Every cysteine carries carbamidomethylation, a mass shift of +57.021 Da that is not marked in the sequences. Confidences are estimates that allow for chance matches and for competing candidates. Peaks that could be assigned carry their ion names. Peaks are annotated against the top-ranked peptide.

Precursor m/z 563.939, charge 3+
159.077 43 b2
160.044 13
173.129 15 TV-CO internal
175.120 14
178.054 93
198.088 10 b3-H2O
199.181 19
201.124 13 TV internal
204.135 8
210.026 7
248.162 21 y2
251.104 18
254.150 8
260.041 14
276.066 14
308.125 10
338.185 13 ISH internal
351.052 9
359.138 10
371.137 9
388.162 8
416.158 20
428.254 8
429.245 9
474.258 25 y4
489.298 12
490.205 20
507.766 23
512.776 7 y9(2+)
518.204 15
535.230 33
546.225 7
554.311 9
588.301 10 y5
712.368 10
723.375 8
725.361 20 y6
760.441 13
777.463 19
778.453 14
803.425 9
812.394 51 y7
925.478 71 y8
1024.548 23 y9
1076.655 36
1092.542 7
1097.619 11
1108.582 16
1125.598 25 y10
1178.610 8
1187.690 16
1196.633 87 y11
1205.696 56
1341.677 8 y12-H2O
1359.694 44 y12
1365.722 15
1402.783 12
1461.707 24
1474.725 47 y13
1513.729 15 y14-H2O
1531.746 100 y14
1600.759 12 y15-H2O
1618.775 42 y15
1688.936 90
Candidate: ASGN(deam)YATVISHNPETK (0.95)
Modified residues: deamidation on N4
Elemental formula: C72H112N20O27
Bond coverage: 13 of 15
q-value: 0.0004
Source protein: Large ribosomal subunit protein uL2 (RPL8, P62917)
Species: Homo sapiens
Stretches of unproven order: P13-E14, T15-K16

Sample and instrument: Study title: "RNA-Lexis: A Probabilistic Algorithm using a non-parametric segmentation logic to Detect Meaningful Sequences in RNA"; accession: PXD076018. Source species: Homo sapiens. Digestion of the proteins employed trypsin. The mass spectrometer used for acquisition was Orbitrap Exploris 480. Charge deconvolution was applied to those fragments whose charge was readable.